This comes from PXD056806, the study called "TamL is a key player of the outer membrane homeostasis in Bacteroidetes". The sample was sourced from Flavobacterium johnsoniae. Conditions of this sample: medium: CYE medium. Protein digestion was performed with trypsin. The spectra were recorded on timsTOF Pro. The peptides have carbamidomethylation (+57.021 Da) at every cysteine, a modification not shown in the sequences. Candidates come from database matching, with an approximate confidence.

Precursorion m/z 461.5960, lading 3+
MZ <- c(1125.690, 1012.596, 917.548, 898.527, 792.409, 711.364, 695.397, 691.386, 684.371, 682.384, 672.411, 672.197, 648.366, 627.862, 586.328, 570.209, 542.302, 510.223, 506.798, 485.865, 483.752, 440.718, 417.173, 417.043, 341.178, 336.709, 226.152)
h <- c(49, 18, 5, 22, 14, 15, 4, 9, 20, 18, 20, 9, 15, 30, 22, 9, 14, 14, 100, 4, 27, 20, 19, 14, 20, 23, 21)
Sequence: AGEIPKDLLDRR
How sure: good
Modified residues: none; Theoretical neutral mass: 1381.7678 Da; Matched intensity: 53%; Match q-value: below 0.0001
Assigned peaks: 672.411 y(5), 336.709 y(5) 2+, 1012.596 y(8), 506.798 y(8) 2+, 1125.690 y(9), 627.862 y(10) 2+, 711.364 b(7), 542.302 y(4)-NH3, 898.527 y(7)-NH3